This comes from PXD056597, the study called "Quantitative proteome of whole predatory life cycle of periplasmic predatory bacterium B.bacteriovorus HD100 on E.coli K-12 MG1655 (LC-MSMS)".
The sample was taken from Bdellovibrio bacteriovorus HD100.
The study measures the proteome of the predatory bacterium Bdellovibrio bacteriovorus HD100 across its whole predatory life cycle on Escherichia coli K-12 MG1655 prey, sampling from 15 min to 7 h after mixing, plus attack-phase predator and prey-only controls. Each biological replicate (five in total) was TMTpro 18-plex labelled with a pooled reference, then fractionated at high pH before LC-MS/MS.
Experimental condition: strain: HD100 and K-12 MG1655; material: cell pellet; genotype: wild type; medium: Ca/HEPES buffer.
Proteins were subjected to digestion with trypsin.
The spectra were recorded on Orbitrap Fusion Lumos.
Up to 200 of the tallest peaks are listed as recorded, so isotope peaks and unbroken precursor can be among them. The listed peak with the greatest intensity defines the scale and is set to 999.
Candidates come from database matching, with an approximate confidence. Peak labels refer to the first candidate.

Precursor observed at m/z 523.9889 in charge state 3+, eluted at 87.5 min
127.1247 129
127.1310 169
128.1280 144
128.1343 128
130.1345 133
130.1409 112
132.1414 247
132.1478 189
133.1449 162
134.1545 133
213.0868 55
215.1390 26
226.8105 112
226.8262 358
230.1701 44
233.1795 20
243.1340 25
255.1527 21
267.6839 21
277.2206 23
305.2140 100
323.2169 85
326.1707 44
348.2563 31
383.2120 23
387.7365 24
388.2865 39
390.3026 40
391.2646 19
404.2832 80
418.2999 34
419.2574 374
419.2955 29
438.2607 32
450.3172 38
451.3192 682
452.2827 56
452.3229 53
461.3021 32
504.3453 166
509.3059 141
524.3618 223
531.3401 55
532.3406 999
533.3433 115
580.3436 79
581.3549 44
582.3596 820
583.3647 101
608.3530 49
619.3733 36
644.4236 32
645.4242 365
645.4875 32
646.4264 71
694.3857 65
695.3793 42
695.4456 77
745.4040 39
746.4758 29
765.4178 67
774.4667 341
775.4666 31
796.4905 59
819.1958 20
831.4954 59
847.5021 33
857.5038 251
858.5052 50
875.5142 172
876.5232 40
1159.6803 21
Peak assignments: 451.3192 [y1], 582.3596 [y2], 695.4456 [y3], 796.4905 [y4], 419.2574 [b1], 532.3406 [b2], 645.4242 [b3], 774.4667 [b4], 875.5142 [b5], 857.5038 [b5-H2O], 391.2646 [a1], 504.3453 [a2], 746.4758 [a4], 215.1390 [internal TL], 243.1340 [internal LE], 305.2140 [whole tag], 127.1247 [tag reporter], 127.1310 [tag reporter], 128.1280 [tag reporter], 128.1343 [tag reporter], 130.1345 [tag reporter], 130.1409 [tag reporter], 132.1414 [tag reporter], 132.1478 [tag reporter], 133.1449 [tag reporter], 134.1545 [tag reporter], 452.3229 [y1+i], 533.3433 [b2+i], 583.3647 [y2+i], 646.4264 [b3+i], 775.4666 [b4+i], 858.5052 [b5-H2O+i], 876.5232 [b5+i]
Peptide call: [TMTpro]-NILETLMK[TMTpro]
P(correct): 99%
Mods: a TMTpro tag on the N-terminus and a TMTpro tag on K8 | Calculated monoisotopic mass: 1568.9457 Da | Intensity explained: 74% | Cleavages seen: 7 of 7 | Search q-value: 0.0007 | Protein's organism: Bdellovibrio bacteriovorus | Neutral mass: 1568.945 Da